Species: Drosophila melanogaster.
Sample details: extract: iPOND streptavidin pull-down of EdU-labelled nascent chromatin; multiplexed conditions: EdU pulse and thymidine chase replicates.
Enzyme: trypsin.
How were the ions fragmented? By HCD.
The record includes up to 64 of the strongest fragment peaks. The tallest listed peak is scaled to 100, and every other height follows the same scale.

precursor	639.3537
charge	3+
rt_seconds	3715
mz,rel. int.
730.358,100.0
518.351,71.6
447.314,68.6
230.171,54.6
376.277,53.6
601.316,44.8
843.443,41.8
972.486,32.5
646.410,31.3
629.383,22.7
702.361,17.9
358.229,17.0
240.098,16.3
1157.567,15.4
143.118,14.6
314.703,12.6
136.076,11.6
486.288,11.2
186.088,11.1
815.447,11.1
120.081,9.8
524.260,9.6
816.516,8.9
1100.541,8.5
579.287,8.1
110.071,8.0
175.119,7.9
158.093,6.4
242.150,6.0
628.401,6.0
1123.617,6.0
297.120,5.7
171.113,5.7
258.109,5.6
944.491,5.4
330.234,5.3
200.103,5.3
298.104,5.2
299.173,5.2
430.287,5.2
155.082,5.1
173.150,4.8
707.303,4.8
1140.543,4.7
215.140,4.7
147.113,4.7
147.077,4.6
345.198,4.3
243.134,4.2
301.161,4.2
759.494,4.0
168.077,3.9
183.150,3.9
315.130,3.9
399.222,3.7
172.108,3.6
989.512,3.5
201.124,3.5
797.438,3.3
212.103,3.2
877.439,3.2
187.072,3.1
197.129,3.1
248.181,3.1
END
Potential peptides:
1. [TMT6plex]-QQDEIEQGLQAAK[TMT6plex] - 99%
Formula: C76[13C]8H140N20[15N]2O28
Precursor mass error: -1.2 ppm
Matched intensity: 83%
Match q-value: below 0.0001
Protein's organism: Drosophila melanogaster
Precursor neutral mass: 1915.039 Da
Annotated peaks: [(143.118, "internal-GL-CO"), (158.093, "internal-QG-CO"), (171.113, "internal-GL"), (172.108, "internal-QA-CO"), (186.088, "internal-QG"), (200.103, "internal-QA"), (215.140, "internal-EI-CO"), (230.171, "tag ion"), (240.098, "internal-EQ-H2O"), (242.150, "internal-LQ"), (243.134, "internal-EI"), (258.109, "internal-EQ"), (297.120, "internal-EQG-H2O"), (299.173, "internal-QGL"), (315.130, "internal-EQG"), (330.234, "a1"), (358.229, "b1"), (376.277, "y1"), (430.287, "y2-NH3"), (447.314, "y2"), (486.288, "b2"), (518.351, "y3"), (601.316, "b3"), (628.401, "y4-H2O"), (629.383, "y4-NH3"), (646.410, "y4"), (702.361, "a4"), (730.358, "b4"), (759.494, "y5"), (815.447, "a5"), (816.516, "y6"), (843.443, "b5"), (944.491, "a6"), (972.486, "b6"), (1100.541, "b7"), (1140.543, "b8-NH3"), (1157.567, "b8")]